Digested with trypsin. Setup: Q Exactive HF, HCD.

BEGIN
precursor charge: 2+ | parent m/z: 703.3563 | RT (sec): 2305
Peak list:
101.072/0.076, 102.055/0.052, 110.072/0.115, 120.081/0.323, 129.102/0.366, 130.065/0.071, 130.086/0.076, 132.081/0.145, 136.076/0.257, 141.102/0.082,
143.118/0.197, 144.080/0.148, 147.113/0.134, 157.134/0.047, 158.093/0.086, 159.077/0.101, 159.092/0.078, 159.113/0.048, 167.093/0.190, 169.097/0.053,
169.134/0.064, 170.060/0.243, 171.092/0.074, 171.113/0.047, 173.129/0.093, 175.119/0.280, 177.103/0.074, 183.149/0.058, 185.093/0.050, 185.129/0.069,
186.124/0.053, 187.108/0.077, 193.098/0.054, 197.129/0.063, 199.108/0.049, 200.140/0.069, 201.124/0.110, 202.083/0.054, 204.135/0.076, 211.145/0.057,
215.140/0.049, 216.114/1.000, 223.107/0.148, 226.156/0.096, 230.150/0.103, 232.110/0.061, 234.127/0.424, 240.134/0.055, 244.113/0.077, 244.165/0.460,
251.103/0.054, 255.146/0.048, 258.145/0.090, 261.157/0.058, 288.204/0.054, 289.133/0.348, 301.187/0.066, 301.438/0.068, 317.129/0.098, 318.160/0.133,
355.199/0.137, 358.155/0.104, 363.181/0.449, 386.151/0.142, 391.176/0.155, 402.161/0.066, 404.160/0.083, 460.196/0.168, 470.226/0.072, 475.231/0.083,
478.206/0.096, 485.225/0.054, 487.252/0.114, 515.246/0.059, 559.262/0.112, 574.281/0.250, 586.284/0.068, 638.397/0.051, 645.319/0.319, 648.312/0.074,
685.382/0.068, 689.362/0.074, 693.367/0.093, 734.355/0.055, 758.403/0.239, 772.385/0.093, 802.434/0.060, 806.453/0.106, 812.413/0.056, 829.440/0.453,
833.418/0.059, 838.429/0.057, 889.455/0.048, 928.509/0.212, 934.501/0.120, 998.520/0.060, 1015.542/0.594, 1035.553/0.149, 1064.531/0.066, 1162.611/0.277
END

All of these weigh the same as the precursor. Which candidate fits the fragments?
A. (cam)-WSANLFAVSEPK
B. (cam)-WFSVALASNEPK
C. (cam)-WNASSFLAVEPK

B.

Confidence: 0.90
Assigned peaks: 102.055 E immonium, 120.081 F immonium, 129.102 y1-H2O, 130.086 y1-NH3, 143.118 internal VA-CO, 147.113 y1, 157.134 internal AL-CO, 159.077 internal AS, 159.092 W immonium, 159.113 internal SV-CO, 169.097 internal SV-H2O, 171.113 internal VA, 185.129 internal AL, 187.108 internal SV, 202.083 internal SN, 216.114 a1, 226.156 y2-H2O, 240.134 internal SVA-H2O, 244.165 y2, 258.145 internal SVA, 355.199 y3-H2O, 363.181 a2, 391.176 b2, 402.161 internal ASNE, 460.196 b3-H2O, 470.226 y4-NH3, 478.206 b3, 487.252 y4, 559.262 b4-H2O, 574.281 y5, 645.319 y6, 648.312 b5, 758.403 y7, 812.413 y8-NH3, 829.440 y8, 928.509 y9, 998.520 y10-NH3, 1015.542 y10, 1162.611 y11